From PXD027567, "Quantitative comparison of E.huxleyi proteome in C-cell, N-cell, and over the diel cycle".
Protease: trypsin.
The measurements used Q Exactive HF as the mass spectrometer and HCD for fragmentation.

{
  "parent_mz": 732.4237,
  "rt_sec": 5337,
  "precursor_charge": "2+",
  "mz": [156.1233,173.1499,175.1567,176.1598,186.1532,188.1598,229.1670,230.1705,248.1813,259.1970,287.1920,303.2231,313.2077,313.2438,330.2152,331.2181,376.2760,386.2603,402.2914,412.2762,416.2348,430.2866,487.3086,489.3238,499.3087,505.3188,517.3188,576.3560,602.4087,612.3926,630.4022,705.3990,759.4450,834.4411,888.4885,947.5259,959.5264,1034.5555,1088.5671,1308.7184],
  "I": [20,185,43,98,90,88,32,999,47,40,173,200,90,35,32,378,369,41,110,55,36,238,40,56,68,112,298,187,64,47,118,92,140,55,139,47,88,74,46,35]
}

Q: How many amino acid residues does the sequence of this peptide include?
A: 9 residues long.

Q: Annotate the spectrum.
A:
| m/z | ion |
|---|---|
| 376.2760 | y1 |
| 505.3188 | y2 |
| 576.3560 | y3 |
| 705.3990 | y4 |
| 834.4411 | y5 |
| 947.5259 | y6 |
| 1034.5555 | y7 |
| 331.2181 | b1 |
| 430.2866 | b2 |
| 517.3188 | b3 |
| 630.4022 | b4 |
| 759.4450 | b5 |
| 888.4885 | b6 |
| 959.5264 | b7 |
| 1088.5671 | b8 |
| 487.3086 | y2-18 |
| 412.2762 | b2-18 |
| 499.3087 | b3-18 |
| 612.3926 | b4-18 |
| 303.2231 | a1 |
| 402.2914 | a2 |
| 489.3238 | a3 |
| 602.4087 | a4 |
| 230.1705 | tag ion |

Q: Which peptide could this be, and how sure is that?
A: [+229.1629]-TVSLEEAEK[+229.1629]
Estimated probability: 99%
Other candidates: nothing close